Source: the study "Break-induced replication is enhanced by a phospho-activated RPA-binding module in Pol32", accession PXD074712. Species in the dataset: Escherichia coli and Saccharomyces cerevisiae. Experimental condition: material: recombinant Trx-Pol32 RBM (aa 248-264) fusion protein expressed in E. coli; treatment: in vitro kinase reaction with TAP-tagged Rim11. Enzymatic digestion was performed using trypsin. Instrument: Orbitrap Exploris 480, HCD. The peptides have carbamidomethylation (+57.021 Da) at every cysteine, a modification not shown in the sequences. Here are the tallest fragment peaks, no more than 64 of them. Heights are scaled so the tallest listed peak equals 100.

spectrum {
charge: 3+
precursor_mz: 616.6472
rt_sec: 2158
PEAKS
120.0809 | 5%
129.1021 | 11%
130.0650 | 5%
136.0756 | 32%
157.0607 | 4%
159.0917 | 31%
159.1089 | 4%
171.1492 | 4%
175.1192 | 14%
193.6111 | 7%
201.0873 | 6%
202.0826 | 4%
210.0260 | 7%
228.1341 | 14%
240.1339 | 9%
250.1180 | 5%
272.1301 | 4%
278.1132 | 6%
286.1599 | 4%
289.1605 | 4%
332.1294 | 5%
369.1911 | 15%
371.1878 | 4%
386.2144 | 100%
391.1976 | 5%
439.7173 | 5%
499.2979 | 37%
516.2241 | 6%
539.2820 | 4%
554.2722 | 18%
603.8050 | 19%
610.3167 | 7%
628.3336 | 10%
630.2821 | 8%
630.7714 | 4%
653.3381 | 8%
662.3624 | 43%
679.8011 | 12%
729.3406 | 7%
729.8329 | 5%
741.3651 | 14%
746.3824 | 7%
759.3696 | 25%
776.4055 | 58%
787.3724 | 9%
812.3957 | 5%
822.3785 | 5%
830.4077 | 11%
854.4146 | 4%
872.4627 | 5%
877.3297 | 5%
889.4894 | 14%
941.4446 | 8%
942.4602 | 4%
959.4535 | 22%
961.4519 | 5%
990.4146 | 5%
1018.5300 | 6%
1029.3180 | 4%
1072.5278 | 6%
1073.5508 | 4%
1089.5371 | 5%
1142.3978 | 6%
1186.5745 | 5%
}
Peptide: EKVEAAMAELNYIPNR (prob. 0.99)
Mods: none; Precursor error: -2.7 ppm; Cleavages seen: 10 of 15; Measured neutral mass: 1846.920 Da; Order taken from the database: E1-A6
Marked peaks: 386.2144 is y3 | 776.4055 is y6 | 662.3624 is y5 | 499.2979 is y4 | 136.0756 is imm. Y | 759.3696 is b7 | 959.4535 is b9 | 369.1911 is y3-NH3 | 228.1341 is int LN | 889.4894 is y7 | 741.3651 is b7-H2O | 175.1192 is y1 | 830.4077 is b8 | 628.3336 is b6 | 240.1339 is b2-H2O | 941.4446 is b9-H2O | 610.3167 is b6-H2O | 193.6111 is y3++ | 201.0873 is int EA | 1072.5278 is b10 | 1018.5300 is y8 | 278.1132 is int NY | 812.3957 is b8-H2O | 1186.5745 is b11 | 872.4627 is y7-NH3 | 250.1180 is int NY-CO | 332.1294 is int MAE | 391.1976 is int LNY | 289.1605 is y2 | 371.1878 is b7-H2O++ | 539.2820 is b5-H2O